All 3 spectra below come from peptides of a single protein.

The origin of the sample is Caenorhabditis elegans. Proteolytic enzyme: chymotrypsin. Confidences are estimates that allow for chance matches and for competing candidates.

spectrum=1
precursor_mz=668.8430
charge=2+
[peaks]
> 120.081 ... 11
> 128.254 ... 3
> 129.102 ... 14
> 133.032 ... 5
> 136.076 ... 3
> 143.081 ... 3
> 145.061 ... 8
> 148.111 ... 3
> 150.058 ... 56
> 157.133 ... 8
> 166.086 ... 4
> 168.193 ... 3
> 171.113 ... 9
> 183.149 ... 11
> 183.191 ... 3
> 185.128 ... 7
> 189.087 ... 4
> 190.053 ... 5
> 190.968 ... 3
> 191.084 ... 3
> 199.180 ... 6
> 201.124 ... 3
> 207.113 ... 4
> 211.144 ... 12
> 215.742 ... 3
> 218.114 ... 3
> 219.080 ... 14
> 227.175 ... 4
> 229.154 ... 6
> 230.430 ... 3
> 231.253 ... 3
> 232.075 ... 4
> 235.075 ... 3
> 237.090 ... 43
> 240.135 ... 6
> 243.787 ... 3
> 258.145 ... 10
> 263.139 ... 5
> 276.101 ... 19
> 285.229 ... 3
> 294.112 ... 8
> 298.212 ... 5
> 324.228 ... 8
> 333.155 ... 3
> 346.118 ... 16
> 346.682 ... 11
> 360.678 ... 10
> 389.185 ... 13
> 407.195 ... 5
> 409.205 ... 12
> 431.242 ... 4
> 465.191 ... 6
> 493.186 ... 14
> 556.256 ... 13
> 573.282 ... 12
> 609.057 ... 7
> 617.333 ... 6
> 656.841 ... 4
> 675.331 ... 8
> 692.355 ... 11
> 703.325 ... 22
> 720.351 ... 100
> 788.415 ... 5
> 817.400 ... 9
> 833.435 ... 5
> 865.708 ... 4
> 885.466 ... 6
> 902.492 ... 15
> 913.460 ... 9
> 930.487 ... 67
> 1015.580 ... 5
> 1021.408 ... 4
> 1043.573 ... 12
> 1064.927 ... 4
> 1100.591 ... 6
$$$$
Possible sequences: {"KVC[+57.0215]ANFPILGSM": "secure"}
Fragment annotation: 150.058 -> y1; 237.090 -> y2; 294.112 -> y3; 407.195 -> y4; 617.333 -> y6; 573.282 -> b5; 720.351 -> b6; 360.678 -> b6++; 817.400 -> b7; 409.205 -> b7++; 930.487 -> b8; 1043.573 -> b9; 1100.591 -> b10; 219.080 -> y2-H2O; 276.101 -> y3-H2O; 389.185 -> y4-H2O; 211.144 -> b2-NH3; 556.256 -> b5-NH3; 703.325 -> b6-NH3; 913.460 -> b8-NH3; 692.355 -> a6; 902.492 -> a8; 1015.580 -> a9; 145.061 -> int GS; 171.113 -> int LG; 199.180 -> int IL-CO; 227.175 -> int IL; 232.075 -> int C[+57.0215]A; 240.135 -> int LGS-H2O; 258.145 -> int LGS; 324.228 -> int PIL; 333.155 -> int ANF; 346.118 -> int C[+57.0215]AN; 493.186 -> int C[+57.0215]ANF; 120.081 -> imm(F)

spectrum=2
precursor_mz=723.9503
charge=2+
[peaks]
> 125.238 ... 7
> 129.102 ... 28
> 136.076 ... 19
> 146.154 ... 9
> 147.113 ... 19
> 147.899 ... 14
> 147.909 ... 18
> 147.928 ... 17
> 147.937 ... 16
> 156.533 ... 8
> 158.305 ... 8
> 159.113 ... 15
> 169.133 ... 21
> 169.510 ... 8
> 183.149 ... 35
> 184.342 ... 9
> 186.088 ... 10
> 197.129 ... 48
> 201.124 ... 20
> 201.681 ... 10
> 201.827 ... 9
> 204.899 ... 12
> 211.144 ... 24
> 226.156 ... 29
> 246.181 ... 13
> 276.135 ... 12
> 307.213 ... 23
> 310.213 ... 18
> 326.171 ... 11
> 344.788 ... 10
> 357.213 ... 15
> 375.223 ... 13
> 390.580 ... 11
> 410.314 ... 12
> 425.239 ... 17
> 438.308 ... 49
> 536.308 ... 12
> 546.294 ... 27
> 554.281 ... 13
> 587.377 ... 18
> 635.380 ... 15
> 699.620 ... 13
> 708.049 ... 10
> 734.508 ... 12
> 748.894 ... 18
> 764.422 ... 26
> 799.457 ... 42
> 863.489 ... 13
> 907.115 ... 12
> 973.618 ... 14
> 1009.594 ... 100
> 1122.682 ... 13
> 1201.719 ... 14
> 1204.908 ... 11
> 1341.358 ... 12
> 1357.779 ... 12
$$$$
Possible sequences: {"KPVIPLPDLVEVK": "secure"}
Fragment annotation: 147.113 -> y1; 246.181 -> y2; 375.223 -> y3; 587.377 -> y5; 799.457 -> y7; 1009.594 -> y9; 1122.682 -> y10; 226.156 -> b2; 438.308 -> b4; 973.618 -> b9; 1201.719 -> b11; 129.102 -> y1-H2O; 357.213 -> y3-H2O; 307.213 -> b3-H2O; 410.314 -> a4; 310.213 -> int PVI; 326.171 -> int LPD; 425.239 -> int PDLV; 536.308 -> int PLPDL; 554.281 -> int PDLVE; 635.380 -> int PLPDLV

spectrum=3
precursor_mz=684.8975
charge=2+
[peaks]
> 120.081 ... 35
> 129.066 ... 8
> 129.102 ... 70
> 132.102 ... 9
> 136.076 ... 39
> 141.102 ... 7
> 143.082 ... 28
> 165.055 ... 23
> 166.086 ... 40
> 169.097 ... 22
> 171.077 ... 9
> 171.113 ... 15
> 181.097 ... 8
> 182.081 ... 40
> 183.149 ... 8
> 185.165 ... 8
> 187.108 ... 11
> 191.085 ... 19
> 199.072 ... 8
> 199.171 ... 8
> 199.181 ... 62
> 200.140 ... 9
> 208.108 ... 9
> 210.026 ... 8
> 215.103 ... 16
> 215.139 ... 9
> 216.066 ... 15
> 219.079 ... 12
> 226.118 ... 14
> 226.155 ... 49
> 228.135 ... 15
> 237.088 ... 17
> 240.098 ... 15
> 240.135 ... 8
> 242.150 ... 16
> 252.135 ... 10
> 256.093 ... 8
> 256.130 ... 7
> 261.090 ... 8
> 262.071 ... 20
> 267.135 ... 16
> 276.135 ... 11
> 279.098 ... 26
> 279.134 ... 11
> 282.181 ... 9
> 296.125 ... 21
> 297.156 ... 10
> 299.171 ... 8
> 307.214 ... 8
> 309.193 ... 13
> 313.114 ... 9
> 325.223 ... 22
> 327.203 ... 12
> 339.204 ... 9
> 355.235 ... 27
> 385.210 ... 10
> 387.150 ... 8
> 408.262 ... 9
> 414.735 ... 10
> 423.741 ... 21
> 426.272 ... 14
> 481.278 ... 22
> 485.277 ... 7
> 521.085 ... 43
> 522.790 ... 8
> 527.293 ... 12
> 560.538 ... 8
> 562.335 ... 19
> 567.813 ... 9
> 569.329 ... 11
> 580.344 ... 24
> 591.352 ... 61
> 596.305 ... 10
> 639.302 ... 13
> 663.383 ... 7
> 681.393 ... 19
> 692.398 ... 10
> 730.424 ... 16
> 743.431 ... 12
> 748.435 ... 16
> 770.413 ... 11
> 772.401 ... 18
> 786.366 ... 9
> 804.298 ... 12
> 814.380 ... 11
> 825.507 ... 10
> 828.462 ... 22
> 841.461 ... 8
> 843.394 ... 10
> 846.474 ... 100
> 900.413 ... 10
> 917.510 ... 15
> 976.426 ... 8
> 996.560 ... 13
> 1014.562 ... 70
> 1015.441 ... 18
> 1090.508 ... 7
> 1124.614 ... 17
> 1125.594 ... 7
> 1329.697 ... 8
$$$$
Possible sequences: {"ILQPAPGTPKVTF": "secure"}
Fragment annotation: 166.086 -> y1; 267.135 -> y2; 591.352 -> y5; 692.398 -> y6; 846.474 -> y8; 423.741 -> y8++; 917.510 -> y9; 1014.562 -> y10; 355.235 -> b3; 828.462 -> y8-H2O; 414.735 -> y8-H2O++; 996.560 -> y10-H2O; 1124.614 -> y11-H2O; 1125.594 -> y11-NH3; 199.181 -> a2; 226.118 -> int APG; 256.130 -> int PGT; 297.156 -> int QPA; 309.193 -> int TPK-H2O; 325.223 -> int PKV; 327.203 -> int TPK; 339.204 -> int LQP; 426.272 -> int TPKV; 481.278 -> int PGTPK; 580.344 -> int PGTPKV; 120.081 -> imm(F)

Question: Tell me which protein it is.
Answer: Nuclear Pore complex Protein (npp-9, Q86G90).

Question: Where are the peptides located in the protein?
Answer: KPVIPLPDLVEVK (256-268), KVCANFPILGSM (348-359), ILQPAPGTPKVTF (502-514).

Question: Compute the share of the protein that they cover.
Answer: They cover 38 of 884 residues (4%).